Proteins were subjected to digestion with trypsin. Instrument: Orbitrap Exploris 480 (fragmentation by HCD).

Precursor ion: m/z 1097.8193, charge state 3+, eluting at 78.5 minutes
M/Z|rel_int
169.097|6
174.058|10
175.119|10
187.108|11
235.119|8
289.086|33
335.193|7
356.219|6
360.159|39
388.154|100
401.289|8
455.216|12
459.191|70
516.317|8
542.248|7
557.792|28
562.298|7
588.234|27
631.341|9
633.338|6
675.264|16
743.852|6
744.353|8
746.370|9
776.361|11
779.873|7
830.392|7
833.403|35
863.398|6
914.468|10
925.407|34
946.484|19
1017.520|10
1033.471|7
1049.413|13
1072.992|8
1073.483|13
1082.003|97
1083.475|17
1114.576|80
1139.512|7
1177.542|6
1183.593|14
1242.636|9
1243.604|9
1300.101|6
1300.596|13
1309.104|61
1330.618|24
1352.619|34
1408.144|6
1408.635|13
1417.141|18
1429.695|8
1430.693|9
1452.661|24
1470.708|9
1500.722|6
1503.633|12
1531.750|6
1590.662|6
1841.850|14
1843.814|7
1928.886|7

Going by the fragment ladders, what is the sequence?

The 3+ precursor ion, m/z 1097.8193, has neutral mass 3290.436 Da.

y ladder, starting at 19.018 for water plus a proton, read from the C-terminus:
y1 175.119: +156.101 = R
y3 401.289: +226.170 = a mass that would fit L/I + L/I
y4 516.317: +115.028 = D
y5 631.341: +115.024 = D
y6 746.370: +115.029 = D
y7 833.403: +87.033 = S
y8 946.484: +113.081 = L/I
y9 1017.520: +71.036 = A
y10 1114.576: +97.056 = P
y11 1242.636: +128.060 = Q
y13 1500.722: +258.086 = a mass that would fit E + E
y ion 1841.850: +341.128 = a gap, left open
y ion 1928.886: +87.036 = S
How far from the last y ion to MH+? 1362.56 = a gap, left open

b-ion series, N-terminus onward, starting at 1.007 (a proton):
b1 174.058: +173.051 = M with the terminal +42.01
b2 289.086: +115.028 = D
b3 388.154: +99.068 = V
b4 459.191: +71.037 = A
b5 588.234: +129.043 = E
b6 675.264: +87.030 = S

Given the precursor mass, the b ion at 675.264 and the y ion at 1928.886 break bonds that are 688.30 apart: a gap, left open

That gives (+42.01)-MDVAES<688.30>S<341.128><258.086>QPALSDDD<226.170>R; these steps do not settle the rest. L stands for leucine or isoleucine, which have the same mass.

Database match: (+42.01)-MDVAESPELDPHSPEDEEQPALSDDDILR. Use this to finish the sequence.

The gap of 688.30 is PELDPH, calculated 688.318.
The gap of 341.128 is PED, calculated 341.122.
The gap of 258.086 is EE, calculated 258.085.
The gap of 226.170 is IL, calculated 226.168.
Calculated mass 3290.441 Da; observed 3290.436 Da.

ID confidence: firm, 99%
Peak identities: 169.097 internal-PA, 174.058 b1, 175.119 y1, 235.119 internal-PH, 289.086 b2, 360.159 a3, 388.154 b3, 401.289 y3, 455.216 internal-PELD, 459.191 b4, 516.317 y4, 557.792 y10++, 588.234 b5, 631.341 y5, 675.264 b6, 746.370 y6, 833.403 y7, 946.484 y8, 1017.520 y9, 1033.471 y18++, 1072.992 y19-H2O++, 1073.483 y19-NH3++, 1082.003 y19++, 1114.576 y10, 1139.512 y20++, 1242.636 y11, 1300.101 y23-H2O++, 1300.596 y23-NH3++, 1309.104 y23++, 1352.619 y24++, 1408.144 y25-H2O++, 1408.635 y25-NH3++, 1417.141 y25++, 1452.661 y26++, 1500.722 y13, 1841.850 y16, 1928.886 y17
Probable co-eluting peptide: KFGNSEFDPPGPNVATTTVSDDVSMTFITSK (3+), giving 335.193 y3, 914.468 y8, 925.407 b8, 1330.618 y12, 1429.695 y13